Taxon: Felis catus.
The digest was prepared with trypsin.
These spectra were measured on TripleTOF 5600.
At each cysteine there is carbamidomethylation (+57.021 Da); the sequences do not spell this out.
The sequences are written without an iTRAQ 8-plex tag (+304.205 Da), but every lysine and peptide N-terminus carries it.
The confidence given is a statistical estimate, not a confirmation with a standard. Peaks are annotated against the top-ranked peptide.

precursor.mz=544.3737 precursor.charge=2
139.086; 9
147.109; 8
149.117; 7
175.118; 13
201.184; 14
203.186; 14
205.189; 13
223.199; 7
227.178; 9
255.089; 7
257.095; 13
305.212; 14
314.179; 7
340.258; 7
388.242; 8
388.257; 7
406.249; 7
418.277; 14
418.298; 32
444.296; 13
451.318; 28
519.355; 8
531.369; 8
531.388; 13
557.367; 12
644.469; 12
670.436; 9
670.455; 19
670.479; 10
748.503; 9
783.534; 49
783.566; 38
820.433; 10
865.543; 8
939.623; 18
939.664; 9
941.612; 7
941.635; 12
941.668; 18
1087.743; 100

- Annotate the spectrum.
  b1	418.298
y6	670.455
tag ion	305.212
b2	531.388
y1	175.118
y4	444.296
b3	644.469
y5	557.367
y3-NH3	314.179

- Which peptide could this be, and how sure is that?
  LLILVGR
Conf.: 98%
Also possible: none found

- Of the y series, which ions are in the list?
  y1, y4, y5 and y6.